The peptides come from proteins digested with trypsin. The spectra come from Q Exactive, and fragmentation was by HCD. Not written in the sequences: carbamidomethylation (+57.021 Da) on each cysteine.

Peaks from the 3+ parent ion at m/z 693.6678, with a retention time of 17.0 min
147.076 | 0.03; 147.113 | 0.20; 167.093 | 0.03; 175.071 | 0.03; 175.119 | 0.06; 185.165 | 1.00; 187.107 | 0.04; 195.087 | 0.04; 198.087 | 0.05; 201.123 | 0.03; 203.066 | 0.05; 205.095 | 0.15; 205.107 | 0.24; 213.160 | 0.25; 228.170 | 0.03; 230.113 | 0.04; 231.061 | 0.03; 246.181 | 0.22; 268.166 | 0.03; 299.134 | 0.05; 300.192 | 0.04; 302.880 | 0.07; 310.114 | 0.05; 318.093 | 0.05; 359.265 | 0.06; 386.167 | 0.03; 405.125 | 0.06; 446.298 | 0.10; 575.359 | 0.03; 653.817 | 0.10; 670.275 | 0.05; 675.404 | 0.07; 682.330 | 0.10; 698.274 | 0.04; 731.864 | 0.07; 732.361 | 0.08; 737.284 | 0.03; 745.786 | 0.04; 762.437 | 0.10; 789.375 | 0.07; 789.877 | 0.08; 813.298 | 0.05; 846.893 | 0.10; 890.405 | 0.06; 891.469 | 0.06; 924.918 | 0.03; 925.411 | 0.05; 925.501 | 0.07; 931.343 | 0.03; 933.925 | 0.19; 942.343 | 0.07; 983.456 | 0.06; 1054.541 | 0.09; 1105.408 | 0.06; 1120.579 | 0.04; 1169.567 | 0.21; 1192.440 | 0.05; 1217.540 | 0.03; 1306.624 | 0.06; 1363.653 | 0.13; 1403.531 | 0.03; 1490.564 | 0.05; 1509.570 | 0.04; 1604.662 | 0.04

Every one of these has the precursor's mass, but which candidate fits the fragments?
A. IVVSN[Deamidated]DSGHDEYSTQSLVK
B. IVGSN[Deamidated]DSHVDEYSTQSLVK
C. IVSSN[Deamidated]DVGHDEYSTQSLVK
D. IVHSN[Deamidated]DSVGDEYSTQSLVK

Result: C, IVSSN[Deamidated]DVGHDEYSTQSLVK. Totals of matched b and y ions: 16 for A, 12 for B, 21 for C and 12 for D.

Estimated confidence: confident, 98%
Peak labels: y1 = 147.113; y2 = 246.181; y3 = 359.265; y4 = 446.298; y6 = 675.404; y7 = 762.437; y8 = 925.501; y9 = 1054.541; y10 = 1169.567; y11 = 1306.624; y11^2 = 653.817; y12 = 1363.653; y12^2 = 682.330; y13^2 = 731.864; y14^2 = 789.375; y15^2 = 846.893; y16^2 = 890.405; y17^2 = 933.925; y18^2 = 983.456; b2 = 213.160; b3 = 300.192; y2-H2O = 228.170; y17-H2O^2 = 924.918; y17-NH3^2 = 925.411; a2 = 185.165; internal-SS-CO = 147.076; internal-GH-CO = 167.093; internal-SS = 175.071; internal-VS = 187.107; internal-GH = 195.087; internal-SL = 201.123; internal-SN[Deamidated] = 203.066; internal-TQ = 230.113; internal-N[Deamidated]D = 231.061; internal-GHD = 310.114; internal-SN[Deamidated]D = 318.093; internal-SSN[Deamidated]D = 405.125; y13^2 isotope = 732.361; y14^2 isotope = 789.877